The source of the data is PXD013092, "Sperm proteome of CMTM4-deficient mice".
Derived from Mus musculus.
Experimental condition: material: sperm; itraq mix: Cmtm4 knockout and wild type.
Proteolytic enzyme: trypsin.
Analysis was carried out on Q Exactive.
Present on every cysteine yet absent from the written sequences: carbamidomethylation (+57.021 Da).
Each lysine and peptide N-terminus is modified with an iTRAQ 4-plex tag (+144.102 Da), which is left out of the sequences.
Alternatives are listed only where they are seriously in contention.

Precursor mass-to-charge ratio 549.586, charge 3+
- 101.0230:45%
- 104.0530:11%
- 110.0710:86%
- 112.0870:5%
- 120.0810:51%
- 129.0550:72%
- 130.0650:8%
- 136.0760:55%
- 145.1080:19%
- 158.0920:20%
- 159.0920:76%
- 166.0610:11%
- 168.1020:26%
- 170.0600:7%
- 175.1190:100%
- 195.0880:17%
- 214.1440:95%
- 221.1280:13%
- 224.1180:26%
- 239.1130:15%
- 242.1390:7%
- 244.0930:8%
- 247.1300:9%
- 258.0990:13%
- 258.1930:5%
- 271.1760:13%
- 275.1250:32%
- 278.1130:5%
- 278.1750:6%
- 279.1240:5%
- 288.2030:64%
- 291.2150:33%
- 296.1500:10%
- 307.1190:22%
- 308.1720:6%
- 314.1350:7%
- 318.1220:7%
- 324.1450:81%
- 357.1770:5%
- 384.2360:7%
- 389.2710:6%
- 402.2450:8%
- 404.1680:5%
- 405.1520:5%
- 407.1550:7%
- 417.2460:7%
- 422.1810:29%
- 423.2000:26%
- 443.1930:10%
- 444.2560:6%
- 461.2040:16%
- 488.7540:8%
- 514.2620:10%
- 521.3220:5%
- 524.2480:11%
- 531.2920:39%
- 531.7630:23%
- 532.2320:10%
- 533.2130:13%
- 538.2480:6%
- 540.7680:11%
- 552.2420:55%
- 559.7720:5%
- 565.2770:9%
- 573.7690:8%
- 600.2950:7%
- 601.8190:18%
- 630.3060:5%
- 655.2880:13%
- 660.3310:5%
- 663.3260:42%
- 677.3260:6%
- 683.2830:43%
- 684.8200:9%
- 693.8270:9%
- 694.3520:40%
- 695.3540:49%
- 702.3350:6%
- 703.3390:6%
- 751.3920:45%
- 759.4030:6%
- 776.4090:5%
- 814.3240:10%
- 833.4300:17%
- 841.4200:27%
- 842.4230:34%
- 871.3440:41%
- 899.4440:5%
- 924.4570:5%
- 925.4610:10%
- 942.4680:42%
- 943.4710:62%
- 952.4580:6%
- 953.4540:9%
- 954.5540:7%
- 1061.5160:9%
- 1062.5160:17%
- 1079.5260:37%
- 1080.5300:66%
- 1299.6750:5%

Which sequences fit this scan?
YDEMMGLLQSCR, high

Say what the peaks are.
175.1190: y1, 422.1810: y3, 663.3260: y5, 776.4090: y6, 833.4300: y7, 308.1720: b1, 423.2000: b2, 552.2420: b3, 683.2830: b4, 814.3240: b5, 871.3440: b6, 158.0920: y1-NH3, 318.1220: y2-NH3, 404.1680: y3-H2O, 405.1520: y3-NH3, 532.2320: y4-H2O, 533.2130: y4-NH3, 524.2480: a3, 655.2880: a4, 104.0530: M immonium, 112.0870: R-NH3 immonium, 136.0760: Y immonium, 145.1080: whole tag